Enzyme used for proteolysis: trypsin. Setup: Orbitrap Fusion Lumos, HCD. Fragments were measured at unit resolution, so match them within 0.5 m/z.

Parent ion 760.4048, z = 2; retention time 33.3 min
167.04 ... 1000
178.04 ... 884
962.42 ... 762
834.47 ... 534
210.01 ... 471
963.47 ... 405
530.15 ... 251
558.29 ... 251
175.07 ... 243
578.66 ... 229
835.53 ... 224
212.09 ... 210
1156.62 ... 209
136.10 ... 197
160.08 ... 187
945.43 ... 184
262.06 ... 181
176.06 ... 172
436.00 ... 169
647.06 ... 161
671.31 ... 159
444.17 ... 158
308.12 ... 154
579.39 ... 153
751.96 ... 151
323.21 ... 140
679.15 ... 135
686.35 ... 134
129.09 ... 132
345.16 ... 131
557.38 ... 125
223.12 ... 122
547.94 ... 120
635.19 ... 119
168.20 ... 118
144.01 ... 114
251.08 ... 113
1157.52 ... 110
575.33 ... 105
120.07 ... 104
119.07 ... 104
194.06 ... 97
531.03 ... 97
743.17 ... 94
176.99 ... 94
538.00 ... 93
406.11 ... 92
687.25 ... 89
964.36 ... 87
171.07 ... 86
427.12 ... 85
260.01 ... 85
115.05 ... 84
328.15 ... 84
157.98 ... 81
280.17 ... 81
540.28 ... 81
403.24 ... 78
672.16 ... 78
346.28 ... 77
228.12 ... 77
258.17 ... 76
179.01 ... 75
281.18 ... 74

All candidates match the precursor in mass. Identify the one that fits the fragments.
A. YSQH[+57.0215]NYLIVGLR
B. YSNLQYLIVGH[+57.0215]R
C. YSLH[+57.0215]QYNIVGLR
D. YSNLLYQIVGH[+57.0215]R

YSLH[+57.0215]QYNIVGLR, option C.

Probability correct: 90%
Marked peaks: 175.07: y1 | 345.16: y3 | 444.17: y4 | 557.38: y5 | 671.31: y6 | 834.47: y7 | 962.42: y8 | 1156.62: y9 | 251.08: b2 | 558.29: b4 | 686.35: b5 | 157.98: y1-NH3 | 328.15: y3-NH3 | 223.12: a2 | 530.15: a4 | 540.28: b4-H2O or y5-NH3 | 945.43: b7-H2O or y8-NH3 | 672.16: y6 M+1 | 835.53: y7 M+1